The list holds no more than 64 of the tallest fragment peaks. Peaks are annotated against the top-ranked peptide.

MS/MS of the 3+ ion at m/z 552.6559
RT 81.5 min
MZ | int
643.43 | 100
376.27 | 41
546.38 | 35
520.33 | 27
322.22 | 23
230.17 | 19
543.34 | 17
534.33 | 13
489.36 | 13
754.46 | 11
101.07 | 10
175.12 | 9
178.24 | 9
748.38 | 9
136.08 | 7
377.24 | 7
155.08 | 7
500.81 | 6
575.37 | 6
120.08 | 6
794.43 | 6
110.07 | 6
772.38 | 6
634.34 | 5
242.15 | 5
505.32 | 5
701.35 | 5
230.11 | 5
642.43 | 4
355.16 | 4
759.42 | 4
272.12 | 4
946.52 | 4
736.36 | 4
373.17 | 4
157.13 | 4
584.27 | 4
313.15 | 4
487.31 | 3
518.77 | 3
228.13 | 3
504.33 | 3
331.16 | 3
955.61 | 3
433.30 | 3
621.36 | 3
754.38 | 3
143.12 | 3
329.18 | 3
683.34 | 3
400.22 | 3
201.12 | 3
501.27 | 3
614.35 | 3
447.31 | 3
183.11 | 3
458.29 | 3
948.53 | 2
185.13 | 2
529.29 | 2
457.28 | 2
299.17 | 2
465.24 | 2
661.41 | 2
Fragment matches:
101.07	immonium Q
155.08	int PG
157.13	int AL-CO
183.11	int VT-H2O
185.13	int AL
201.12	int VT
228.13	int QV
230.11	int TQ
230.17	tag ion
242.15	int LQ
272.12	b3
299.17	int QVA
313.15	int TTQ-H2O
322.22	y4(2+)
329.18	int TQV
331.16	int TTQ
355.16	b4-H2O
373.17	b4
376.27	y1
400.22	int TQVA
489.36	y2
546.38	y3
584.27	b6-H2O
643.43	y4
683.34	b7-H2O
701.35	b7
754.38	b8-H2O
754.46	y5-NH3
772.38	b8
955.61	y7
Best match: GDVTTQVALQPGLK(+229.16) 99%
Molecular formula: C70[13C]4H127N18[15N]O23
Precursor mass error: +0.1 ppm
Share of listed intensity explained: 63%
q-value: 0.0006
Source protein: Superoxide dismutase (SOD2, A0ABI7Z3P6)
Observed mass: 1654.946 Da
Residues the ladder does not order: G1-V3, T5-V7, L9-Q10

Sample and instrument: This sample is of Felis catus origin. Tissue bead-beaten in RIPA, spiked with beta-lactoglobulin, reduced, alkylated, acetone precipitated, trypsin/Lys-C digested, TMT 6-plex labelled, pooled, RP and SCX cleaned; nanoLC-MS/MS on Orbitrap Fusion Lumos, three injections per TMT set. Sample conditions: material: kidney cortex. The digesting enzyme was trypsin. The mass spectrometer used for acquisition was Orbitrap Fusion Lumos.